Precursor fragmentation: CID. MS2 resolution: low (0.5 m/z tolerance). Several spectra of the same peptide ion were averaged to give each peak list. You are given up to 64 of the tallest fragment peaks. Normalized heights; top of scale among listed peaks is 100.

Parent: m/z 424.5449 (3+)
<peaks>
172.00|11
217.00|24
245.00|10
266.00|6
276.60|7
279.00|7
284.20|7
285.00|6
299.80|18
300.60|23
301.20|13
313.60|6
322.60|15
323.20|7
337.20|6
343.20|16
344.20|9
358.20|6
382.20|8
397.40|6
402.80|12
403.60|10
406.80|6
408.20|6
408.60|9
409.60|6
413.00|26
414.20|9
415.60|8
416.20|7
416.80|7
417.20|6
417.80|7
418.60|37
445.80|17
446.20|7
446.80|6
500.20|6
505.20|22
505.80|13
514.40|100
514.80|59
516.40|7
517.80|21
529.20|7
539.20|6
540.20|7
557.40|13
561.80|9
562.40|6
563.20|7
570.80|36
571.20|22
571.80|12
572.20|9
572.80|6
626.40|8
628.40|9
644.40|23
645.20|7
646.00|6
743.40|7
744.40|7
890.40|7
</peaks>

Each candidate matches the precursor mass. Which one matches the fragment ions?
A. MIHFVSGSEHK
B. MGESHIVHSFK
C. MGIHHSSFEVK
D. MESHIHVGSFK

Option: A; peptide: MIHFVSGSEHK. Matched b and y ions per candidate: 18 for A, 4 for B, 3 for C and 7 for D.

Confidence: confident
Peak labels:
- 284.20: y2
- 413.00: y3
- 500.20: y4
- 557.40: y5
- 644.40: y6
- 322.60: y6++
- 743.40: y7
- 890.40: y8
- 445.80: y8++
- 514.40: y9++
- 570.80: y10++
- 245.00: b2
- 382.20: b3
- 529.20: b4
- 628.40: b5
- 358.20: b6++
- 563.20: b10++
- 561.80: y10-H2O++
- 217.00: a2
- 418.60: precursor-H2O+++